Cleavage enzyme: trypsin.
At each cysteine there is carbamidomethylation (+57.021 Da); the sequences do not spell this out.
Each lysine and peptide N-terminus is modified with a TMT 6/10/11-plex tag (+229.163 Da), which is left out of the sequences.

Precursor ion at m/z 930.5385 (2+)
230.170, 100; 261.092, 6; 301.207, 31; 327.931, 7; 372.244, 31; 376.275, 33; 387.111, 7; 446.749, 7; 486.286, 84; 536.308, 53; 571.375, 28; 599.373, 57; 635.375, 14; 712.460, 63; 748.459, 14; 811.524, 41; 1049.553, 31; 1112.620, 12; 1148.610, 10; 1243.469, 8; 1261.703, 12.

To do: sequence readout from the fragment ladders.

The precursor ion (m/z 930.5385, charge 2+) has a neutral mass of 1859.062 Da.

y series read C-terminus first; origin at water plus a proton (19.018):
y1 376.275: +357.257 = K(+229.16)
y2 536.308: +160.033 = C(+57.02)
y3 635.375: +99.067 = V
y4 748.459: +113.084 = L/I
y? 1049.553: +301.094 = a gap consistent with D + W
y? 1148.610: +99.057 = V
y? 1261.703: +113.093 = L/I
Gap from the last y ion to MH+: 598.37 = a stretch of undetermined residues

We read the b series from the N-terminus, starting from a proton (1.007):
b1 301.207: +300.200 = A with the terminal +229.16
b2 372.244: +71.037 = A
b3 486.286: +114.042 = N
b4 599.373: +113.087 = L/I
b5 712.460: +113.087 = L/I
b6 811.524: +99.064 = V
b? 1112.620: +301.096 = a gap consistent with D + W

Together the steps give AANLLV<gap 301.096>LVCK, with each open stretch written as its mass. Read L as L or I.

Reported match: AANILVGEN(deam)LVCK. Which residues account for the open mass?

301.096 Da is GEN(deam), whose residues add up to 301.091.
The whole peptide comes to 1859.059 Da, against 1859.062 measured.

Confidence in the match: 95%
Assignments:
230.170,intact tag
301.207,b1
372.244,b2
376.275,y1
486.286,b3
536.308,y2
571.375,a4
599.373,b4
635.375,y3
712.460,b5
748.459,y4
811.524,b6
1049.553,y7
1112.620,b9
1148.610,y8
1261.703,y9